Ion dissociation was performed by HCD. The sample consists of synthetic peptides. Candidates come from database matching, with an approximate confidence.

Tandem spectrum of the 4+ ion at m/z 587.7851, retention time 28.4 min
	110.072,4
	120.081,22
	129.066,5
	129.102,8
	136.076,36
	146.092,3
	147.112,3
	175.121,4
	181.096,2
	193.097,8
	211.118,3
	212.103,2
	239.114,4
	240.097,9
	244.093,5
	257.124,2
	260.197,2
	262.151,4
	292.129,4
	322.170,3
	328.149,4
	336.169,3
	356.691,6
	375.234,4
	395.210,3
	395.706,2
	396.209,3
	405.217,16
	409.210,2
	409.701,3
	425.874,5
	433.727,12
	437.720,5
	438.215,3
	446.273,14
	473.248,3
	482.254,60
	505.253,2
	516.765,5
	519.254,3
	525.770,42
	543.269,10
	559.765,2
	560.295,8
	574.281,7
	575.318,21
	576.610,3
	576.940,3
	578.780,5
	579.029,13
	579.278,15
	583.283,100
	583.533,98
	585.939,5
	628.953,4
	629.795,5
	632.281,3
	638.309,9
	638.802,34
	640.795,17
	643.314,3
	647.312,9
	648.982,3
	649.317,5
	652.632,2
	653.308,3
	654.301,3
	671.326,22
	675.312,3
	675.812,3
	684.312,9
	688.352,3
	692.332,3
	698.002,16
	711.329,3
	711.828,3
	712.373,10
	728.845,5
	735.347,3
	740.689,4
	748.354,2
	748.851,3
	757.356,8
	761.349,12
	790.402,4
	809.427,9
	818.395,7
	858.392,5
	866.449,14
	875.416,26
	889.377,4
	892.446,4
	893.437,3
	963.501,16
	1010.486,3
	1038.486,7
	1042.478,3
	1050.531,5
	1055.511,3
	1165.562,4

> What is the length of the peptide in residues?
It contains 20 residues.

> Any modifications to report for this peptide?
No modifications to list.

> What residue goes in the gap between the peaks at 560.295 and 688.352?
gap=128.057; residue=glutamine (Q); residue mass=128.059

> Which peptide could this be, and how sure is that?
QQFRQFGYQDSPGPHEALSR - almost certain

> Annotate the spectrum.
mz,ion
110.072,imm(H)
120.081,imm(F)
136.076,imm(Y)
175.121,y1
239.114,b2-18
240.097,b2-17
244.093,int QD
257.124,b2
262.151,y2
292.129,int YQ
336.169,b5-17^2
356.691,y6^2
375.234,y3
396.209,y7-18^2
405.217,y7^2
409.210,b6-18^2
409.701,b6-17^2
433.727,y8^2
437.720,b7-18^2
438.215,b7-17^2
446.273,y4
473.248,y9-18^2
482.254,y9^2
516.765,y10-18^2
519.254,b8-18^2
525.770,y10^2
543.269,b4-17
560.295,b4
574.281,y11-18^2
575.318,y5
583.283,y11^2
583.533,precursor-17^4
638.309,y12-18^2
638.802,y12-17^2
640.795,b10-18^2
647.312,y12^2
648.982,y17^3
649.317,y17^3 iso1
671.326,b5-17
684.312,b11-18^2
688.352,b5
698.002,y18^3
712.373,y6
728.845,y13^2
740.689,y19^3
748.354,y14-18^2
748.851,y14-18^2 iso1
757.356,y14^2
761.349,b13-18^2
809.427,y7
818.395,b6-17
866.449,y8
875.416,b7-17
892.446,b7
963.501,y9
1038.486,b8-17
1050.531,y10
1055.511,b8
1165.562,y11

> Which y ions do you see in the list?
y1, y2, y3, y4, y5, y6, y7, y8, y9, y10, y11, y12, y13, y14, y17, y18 and y19.

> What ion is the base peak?
That peak, m/z 583.283, is y11^2: the last 11 residues (DSPGPHEALSR), charge 2+.

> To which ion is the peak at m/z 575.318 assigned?
The ion y5 gives the peak at m/z 575.318; it corresponds to the last 5 residues (EALSR), charge 1+.